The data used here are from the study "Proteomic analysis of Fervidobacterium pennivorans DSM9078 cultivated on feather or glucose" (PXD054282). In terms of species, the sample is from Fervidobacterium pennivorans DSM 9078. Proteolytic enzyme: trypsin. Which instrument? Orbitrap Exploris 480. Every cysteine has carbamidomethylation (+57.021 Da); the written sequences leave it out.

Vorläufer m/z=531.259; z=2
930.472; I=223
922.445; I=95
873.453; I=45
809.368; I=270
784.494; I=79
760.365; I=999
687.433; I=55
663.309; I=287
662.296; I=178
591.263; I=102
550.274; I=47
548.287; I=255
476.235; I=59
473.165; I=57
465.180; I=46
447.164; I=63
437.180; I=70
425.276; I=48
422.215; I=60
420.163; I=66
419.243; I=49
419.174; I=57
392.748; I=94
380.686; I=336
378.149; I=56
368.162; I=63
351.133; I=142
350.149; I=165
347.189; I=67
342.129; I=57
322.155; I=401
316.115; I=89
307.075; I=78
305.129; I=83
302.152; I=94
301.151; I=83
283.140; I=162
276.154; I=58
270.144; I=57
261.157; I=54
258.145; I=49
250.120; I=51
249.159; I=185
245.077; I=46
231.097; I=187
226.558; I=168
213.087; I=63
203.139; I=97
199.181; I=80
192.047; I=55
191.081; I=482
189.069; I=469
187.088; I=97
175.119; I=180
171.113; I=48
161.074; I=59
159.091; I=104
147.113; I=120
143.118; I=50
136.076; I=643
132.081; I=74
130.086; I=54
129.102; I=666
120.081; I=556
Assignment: MGLPDEMIR (secure, 99%)
Molecular formula: C44H76N12O14S2
Theoretical neutral mass: 1060.5045 Da
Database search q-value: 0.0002
Taxon: Fervidobacterium pennivorans
Measured neutral mass: 1060.503 Da
Stretches of unproven order: M7-I8
Explained peaks: 161.074 -> a2 | 175.119 -> y1 | 189.069 -> b2 | 302.152 -> b3 | 342.129 -> internal PDE | 380.686 -> y6 2+ | 419.243 -> y3 | 548.287 -> y4 | 663.309 -> y5 | 760.365 -> y6 | 873.453 -> y7 | 930.472 -> y8